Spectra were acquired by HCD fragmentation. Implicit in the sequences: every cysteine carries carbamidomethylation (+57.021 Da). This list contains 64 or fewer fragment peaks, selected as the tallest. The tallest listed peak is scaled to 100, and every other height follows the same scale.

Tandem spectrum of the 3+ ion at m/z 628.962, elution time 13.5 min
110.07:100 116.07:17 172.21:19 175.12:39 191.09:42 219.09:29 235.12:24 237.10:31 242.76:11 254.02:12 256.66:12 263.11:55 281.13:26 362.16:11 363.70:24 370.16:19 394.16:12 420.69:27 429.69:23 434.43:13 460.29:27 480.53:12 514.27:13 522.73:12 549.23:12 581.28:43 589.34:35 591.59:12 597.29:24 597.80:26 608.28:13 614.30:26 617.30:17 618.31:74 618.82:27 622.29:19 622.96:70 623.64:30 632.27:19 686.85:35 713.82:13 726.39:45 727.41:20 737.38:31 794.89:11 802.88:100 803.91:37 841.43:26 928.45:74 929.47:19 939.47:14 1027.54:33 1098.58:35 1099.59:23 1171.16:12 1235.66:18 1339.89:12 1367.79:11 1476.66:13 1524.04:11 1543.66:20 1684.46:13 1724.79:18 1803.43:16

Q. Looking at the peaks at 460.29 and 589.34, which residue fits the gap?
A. With a residue mass of 129.04, glutamate (E) matches the gap of 129.05.

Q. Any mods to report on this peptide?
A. Yes. Modification list: acetylation on the N-terminus.

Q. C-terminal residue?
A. That is arginine (R).

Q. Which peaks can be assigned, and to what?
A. 110.07 (imm H), 116.07 (a1), 175.12 (y1), 263.11 (b2-H2O), 281.13 (b2), 363.70 (y6^2+), 370.16 (int(HMT)), 394.16 (b6^2+), 420.69 (b7-H2O^2+), 429.69 (b7^2+), 460.29 (y4), 514.27 (y9^2+), 522.73 (b9^2+), 581.28 (y15^3+), 589.34 (y5), 618.31 (y11^2+), 622.96 (prec-H2O^3+), 632.27 (b5-H2O), 726.39 (y6), 802.88 (y14^2+), 841.43 (y7), 928.45 (y8), 1098.58 (y10), 1724.79 (y15-NH3)

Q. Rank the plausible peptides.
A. (+42.01)-THMTHHAVSDHEATLR - near certain